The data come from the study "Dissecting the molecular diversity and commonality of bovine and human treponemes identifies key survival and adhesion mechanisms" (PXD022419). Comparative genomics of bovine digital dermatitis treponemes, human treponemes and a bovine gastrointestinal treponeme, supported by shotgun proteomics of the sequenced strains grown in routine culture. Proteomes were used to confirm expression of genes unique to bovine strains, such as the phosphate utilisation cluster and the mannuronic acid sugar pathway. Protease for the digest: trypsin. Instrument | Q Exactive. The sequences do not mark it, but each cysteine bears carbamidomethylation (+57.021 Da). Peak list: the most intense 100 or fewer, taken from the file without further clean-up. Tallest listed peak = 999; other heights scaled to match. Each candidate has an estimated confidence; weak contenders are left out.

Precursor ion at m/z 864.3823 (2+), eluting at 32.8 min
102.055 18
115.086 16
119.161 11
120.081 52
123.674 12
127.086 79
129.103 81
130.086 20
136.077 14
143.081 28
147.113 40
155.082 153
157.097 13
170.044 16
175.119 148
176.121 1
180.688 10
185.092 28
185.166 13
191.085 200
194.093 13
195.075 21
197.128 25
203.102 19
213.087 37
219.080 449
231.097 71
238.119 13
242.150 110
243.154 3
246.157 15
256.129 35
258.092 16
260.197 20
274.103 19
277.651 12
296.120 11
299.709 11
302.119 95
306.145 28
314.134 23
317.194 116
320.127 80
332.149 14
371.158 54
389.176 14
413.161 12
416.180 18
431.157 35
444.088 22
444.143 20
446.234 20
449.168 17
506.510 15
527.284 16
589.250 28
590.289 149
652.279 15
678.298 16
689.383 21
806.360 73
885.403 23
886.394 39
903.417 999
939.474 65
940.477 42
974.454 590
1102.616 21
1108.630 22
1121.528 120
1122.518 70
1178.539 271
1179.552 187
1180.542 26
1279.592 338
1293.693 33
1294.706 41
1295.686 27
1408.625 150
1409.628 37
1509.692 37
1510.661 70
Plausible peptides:
  M[Oxidation]ATETGFAPSEGSEAAR (0.99)
Modifications: oxidation on M1 | Explained intensity: 80% | Bonds covered: 13 of 16 | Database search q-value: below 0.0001 | Residues the ladder does not order: M1-A2, S10-E11, G12-S13
Peak identities: 903.417 y9, 974.454 y10, 219.080 b2, 1279.592 y13, 1178.539 y12, 191.085 a2, 1179.552 y12 isotope, 155.082 b2-64, 1408.625 y14, 590.289 y6, 175.119 y1, 1121.528 y11, 317.194 y3, 302.119 b3-18, 320.127 b3, 806.360 y8, 231.097 internal TE, 371.158 internal PSEG, 120.081 F immonium, 886.394 y9-17, 1409.628 y14 isotope, 213.087 internal TE-18, 1509.692 y15, 256.129 b3-64, 431.157 b4-18, 185.092 internal PS, 143.081 internal AA, 306.145 internal TGF, 314.134 internal PSE, 885.403 y9-18, 446.234 y4, 274.103 internal SEG, 203.102 internal TE-28, 102.055 E immonium, 449.168 b4, 115.086 internal AA-28, 246.157 y2, 157.097 internal PS-28, 176.121 y1 isotope